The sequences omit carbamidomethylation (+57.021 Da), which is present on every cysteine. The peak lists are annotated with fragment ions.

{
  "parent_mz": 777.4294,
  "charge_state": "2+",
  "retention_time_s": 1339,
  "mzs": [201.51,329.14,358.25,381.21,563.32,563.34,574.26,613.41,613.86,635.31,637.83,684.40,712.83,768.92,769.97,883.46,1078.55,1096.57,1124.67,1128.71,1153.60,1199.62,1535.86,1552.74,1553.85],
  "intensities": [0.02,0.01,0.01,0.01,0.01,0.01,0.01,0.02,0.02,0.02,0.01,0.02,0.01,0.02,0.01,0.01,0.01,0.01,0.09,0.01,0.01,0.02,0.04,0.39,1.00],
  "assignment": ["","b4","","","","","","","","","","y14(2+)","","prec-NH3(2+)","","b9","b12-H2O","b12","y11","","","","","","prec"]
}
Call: DAAATPIKDAAATPIK (90%)
Modifications: none; Elemental formula: C68H116N18O23; Measured neutral mass: 1552.844 Da; Order not shown by the fragments: D1-A2, P6-D9, T13-K16

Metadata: Recorded for this sample: organism: Oncorhynchus mykiss. Proteolytic enzyme: trypsin. Data were collected on timsTOF Pro.